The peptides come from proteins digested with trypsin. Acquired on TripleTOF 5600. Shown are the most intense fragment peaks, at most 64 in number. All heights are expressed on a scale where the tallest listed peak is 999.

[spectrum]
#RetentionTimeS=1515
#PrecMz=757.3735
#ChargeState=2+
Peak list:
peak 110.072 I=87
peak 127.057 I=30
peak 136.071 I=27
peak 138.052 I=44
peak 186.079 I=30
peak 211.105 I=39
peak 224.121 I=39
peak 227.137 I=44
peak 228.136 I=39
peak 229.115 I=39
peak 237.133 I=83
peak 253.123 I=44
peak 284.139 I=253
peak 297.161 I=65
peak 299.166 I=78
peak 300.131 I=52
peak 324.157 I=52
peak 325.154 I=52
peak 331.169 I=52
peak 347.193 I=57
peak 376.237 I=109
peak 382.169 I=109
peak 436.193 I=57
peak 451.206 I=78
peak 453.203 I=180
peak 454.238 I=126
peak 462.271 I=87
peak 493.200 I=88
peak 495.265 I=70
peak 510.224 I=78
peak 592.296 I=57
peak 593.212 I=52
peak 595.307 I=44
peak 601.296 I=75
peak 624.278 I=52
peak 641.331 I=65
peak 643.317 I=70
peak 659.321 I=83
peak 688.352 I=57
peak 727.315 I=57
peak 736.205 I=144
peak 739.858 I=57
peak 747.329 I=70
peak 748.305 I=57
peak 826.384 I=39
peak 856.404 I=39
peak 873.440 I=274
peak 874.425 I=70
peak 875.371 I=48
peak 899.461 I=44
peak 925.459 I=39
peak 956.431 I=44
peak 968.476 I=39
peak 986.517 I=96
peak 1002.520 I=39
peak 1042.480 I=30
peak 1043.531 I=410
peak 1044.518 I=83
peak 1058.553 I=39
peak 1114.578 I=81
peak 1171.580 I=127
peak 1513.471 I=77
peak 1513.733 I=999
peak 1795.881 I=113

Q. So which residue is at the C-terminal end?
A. Glutamine, written Q.

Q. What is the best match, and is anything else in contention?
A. EVNGAGINASFAVHQ
Confidence: secure
Could also be: n/a

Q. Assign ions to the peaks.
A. 1043.531 -> y10 | 873.440 -> y8 | 284.139 -> y2 | 453.203 -> b5-H2O | 1171.580 -> y12 | 454.238 -> y4 | 382.169 -> b4-H2O | 986.517 -> y9 | 110.072 -> imm(H) | 1114.578 -> y11 | 510.224 -> b6-H2O | 643.317 -> y13++ | 641.331 -> b7 | 688.352 -> y6 | 300.131 -> internal NGAG | 325.154 -> b3-H2O | 856.404 -> y8-NH3 | 211.105 -> b2-H2O | 229.115 -> b2 | 968.476 -> y9-H2O | 1042.480 -> b11-H2O

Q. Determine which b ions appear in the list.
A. b2 and b7.

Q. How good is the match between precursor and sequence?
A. The deviation from the calculated m/z of 757.3733 is +0.2 ppm.

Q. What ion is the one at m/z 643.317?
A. Identity of m/z 643.317: y13++ - the last 13 residues (NGAGINASFAVHQ), charge 2+.